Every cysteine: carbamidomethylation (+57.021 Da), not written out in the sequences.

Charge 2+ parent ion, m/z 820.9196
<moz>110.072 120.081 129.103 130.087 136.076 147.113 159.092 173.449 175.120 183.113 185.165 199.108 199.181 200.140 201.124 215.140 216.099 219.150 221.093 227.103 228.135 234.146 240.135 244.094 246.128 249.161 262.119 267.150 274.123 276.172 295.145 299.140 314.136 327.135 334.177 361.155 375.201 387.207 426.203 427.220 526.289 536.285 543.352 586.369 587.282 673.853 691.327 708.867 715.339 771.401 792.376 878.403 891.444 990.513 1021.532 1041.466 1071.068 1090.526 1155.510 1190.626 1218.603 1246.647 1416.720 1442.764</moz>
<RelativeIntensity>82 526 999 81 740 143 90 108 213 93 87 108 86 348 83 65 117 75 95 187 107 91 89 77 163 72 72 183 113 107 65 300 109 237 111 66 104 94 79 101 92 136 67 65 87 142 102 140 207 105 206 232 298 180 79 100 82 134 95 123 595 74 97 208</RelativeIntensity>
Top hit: FFKPEEVLDYTPR (fairly confident, 90%)
Mods: none
Formula: C78H113N17O22
Theoretical neutral mass: 1639.8246 Da
Precursor error: +0.0 ppm
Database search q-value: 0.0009
Precursor neutral mass: 1639.825 Da
Stretches of unproven order: P4-D9, Y10-P12
Ion assignments: F immonium (120.081) | Y immonium (136.076) | y1 (175.120) | a2 (267.150) | b2 (295.145) | y4 (536.285) | y11²⁺ (673.853) | y10 (1218.603)

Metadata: Recorded for this sample: organism: mouse cecal microbiota; treatment: 100% U-13C glucose labelling; medium: deoxygenated M9 medium with 0.3 g/L sodium thioglycolate; setting: anaerobic incubation. Protease for the digest: trypsin. The instrument in this experiment was Orbitrap Fusion Lumos; ions were fragmented by HCD.